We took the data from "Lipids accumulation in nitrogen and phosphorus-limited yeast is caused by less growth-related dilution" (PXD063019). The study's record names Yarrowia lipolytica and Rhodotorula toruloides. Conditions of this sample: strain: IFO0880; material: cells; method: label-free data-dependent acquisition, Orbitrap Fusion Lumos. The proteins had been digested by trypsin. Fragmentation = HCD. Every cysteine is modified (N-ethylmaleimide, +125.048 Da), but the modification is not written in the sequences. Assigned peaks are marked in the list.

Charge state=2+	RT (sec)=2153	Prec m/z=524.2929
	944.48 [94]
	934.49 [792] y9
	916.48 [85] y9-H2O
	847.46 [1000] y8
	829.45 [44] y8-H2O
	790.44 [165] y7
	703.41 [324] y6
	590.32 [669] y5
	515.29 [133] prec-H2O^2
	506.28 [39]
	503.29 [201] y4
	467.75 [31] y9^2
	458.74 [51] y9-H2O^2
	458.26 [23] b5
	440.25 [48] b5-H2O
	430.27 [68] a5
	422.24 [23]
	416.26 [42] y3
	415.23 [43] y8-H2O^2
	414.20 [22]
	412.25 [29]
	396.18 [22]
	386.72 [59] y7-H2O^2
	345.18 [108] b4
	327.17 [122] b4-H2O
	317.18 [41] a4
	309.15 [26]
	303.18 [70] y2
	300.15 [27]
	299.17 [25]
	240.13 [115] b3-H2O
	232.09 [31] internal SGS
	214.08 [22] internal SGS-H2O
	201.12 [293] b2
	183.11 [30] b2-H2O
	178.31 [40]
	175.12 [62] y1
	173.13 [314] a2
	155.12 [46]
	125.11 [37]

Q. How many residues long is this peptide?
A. A total of 10 residues.

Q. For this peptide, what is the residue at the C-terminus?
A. It is arginine (R).

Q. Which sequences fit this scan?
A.
- LSGSLSSIQR (high, 99%)

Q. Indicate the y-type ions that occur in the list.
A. y1, y2, y3, y4, y5, y6, y7, y8 and y9.

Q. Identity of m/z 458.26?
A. m/z 458.26, ion b5, the first 5 residues (LSGSL), charge 1+.

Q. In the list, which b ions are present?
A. b2, b4 and b5.